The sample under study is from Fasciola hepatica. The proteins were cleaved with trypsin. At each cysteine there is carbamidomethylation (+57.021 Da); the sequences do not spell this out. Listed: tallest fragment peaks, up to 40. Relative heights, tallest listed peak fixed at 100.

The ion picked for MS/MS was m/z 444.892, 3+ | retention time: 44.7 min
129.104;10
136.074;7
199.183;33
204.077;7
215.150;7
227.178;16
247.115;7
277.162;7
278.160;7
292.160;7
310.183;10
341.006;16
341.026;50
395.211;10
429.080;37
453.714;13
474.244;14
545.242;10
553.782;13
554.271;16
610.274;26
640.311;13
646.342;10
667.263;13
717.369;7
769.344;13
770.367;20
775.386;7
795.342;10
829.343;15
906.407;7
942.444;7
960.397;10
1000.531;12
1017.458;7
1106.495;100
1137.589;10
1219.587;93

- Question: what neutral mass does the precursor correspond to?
  Taking the proton mass 1.00728 off the m/z and then multiplying by 3 gives 1331.654 Da.

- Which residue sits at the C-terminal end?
  Lysine, K.

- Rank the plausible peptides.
  ILAEHESQFMK [confident, 99%]

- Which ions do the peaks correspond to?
  640.311 is y5; 769.344 is y6; 906.407 is y7; 453.714 is y7++; 1106.495 is y9; 1219.587 is y10; 227.178 is b2; 129.104 is y1-H2O; 1017.458 is y8-H2O; 545.242 is y9-NH3++; 199.183 is a2